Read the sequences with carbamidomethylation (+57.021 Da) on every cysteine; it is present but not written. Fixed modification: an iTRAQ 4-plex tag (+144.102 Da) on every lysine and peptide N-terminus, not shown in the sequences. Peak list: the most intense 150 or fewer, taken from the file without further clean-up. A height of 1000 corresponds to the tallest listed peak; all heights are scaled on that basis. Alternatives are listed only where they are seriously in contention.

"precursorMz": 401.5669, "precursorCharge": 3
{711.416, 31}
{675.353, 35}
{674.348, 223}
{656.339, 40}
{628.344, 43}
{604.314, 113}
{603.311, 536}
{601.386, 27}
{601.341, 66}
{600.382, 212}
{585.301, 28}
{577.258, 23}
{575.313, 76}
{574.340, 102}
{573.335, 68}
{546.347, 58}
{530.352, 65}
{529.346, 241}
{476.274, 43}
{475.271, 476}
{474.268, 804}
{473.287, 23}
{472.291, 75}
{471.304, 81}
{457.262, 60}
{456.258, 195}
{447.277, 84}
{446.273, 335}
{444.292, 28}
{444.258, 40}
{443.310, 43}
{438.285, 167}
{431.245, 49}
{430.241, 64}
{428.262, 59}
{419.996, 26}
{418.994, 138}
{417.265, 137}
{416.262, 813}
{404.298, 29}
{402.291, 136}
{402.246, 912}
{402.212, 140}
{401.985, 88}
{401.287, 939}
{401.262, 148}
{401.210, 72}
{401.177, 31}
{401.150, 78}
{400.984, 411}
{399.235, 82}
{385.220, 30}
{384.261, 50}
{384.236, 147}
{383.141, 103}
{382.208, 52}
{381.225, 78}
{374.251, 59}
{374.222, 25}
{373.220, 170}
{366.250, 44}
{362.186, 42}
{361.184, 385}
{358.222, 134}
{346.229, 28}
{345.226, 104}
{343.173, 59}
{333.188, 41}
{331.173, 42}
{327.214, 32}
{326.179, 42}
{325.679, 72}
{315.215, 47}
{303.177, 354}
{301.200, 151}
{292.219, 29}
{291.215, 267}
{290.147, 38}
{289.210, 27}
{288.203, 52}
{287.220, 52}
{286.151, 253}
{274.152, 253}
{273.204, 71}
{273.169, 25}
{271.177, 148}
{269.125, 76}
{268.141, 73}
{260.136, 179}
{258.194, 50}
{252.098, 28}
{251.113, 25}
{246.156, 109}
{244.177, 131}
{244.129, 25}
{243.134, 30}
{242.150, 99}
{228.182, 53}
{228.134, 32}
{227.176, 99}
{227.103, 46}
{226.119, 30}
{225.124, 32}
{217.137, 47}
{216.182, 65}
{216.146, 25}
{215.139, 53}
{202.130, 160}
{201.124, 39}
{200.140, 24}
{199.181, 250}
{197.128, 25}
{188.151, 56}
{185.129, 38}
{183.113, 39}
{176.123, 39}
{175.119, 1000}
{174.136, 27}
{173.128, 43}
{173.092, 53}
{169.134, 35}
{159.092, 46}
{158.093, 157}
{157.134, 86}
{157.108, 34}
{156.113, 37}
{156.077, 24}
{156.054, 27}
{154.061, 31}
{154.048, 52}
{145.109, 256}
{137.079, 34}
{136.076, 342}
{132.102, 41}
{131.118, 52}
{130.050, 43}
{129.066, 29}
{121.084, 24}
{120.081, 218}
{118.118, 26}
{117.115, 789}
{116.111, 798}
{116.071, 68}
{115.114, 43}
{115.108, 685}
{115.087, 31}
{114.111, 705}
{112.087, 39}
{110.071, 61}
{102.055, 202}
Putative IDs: {"ESLEALLQR": 0.99}
Modifications: only the fixed ones
Formula: C49[13C]3H91N14[15N]O17
Calculated mass: 1201.6788 Da
Intensity explained: 57%
Backbone bonds with an ion: 8 of 8
Protein: Pre-mRNA-processing factor 6 (Prpf6, Q91YR7)
Position in protein: 591-599
Organism: Mus musculus
Precursor neutral mass: 1201.679 Da
Residues whose order the peaks leave open: none
Interpreted peaks: 102.055 (imm. E) | 112.087 (imm. R-NH3) | 114.111 (tag reporter) | 115.108 (tag reporter) | 115.114 (tag reporter) | 116.111 (tag reporter) | 117.115 (tag reporter) | 118.118 (tag reporter iso1) | 145.109 (cleaved tag) | 157.108 (y1-H2O) | 157.134 (int. AL-CO) | 158.093 (y1-NH3) | 173.128 (int. SL-CO) | 175.119 (y1) | 176.123 (y1 iso1) | 183.113 (int. SL-H2O) | 185.129 (int. AL) | 199.181 (int. LL-CO) | 201.124 (int. SL) | 215.139 (int. LE-CO) | 225.124 (int. LE-H2O) | 227.176 (int. LL) | 242.150 (int. LQ) | 243.134 (int. LE) | 246.156 (a1) | 274.152 (b1) | 286.151 (y2-NH3) | 303.177 (y2) | 333.188 (a2) | 343.173 (b2-H2O) | 361.184 (b2) | 362.186 (b2 iso1) | 399.235 (y3-NH3) | 416.262 (y3) | 417.265 (y3 iso1) | 446.273 (a3) | 447.277 (a3 iso1) | 456.258 (b3-H2O) | 457.262 (b3-H2O iso1) | 474.268 (b3) | 475.271 (b3 iso1) | 476.274 (b3 iso2) | 529.346 (y4) | 530.352 (y4 iso1) | 575.313 (a4) | 585.301 (b4-H2O) | 600.382 (y5) | 601.386 (y5 iso1) | 603.311 (b4) | 604.314 (b4 iso1) | 656.339 (b5-H2O) | 674.348 (b5) | 675.353 (b5 iso1) | 711.416 (y6-H2O)

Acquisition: Species of origin: Mus musculus. Conditions of this sample: material: sperm; itraq mix: Cmtm4 knockout and wild type. Proteolysis was carried out with trypsin. Measured on Q Exactive.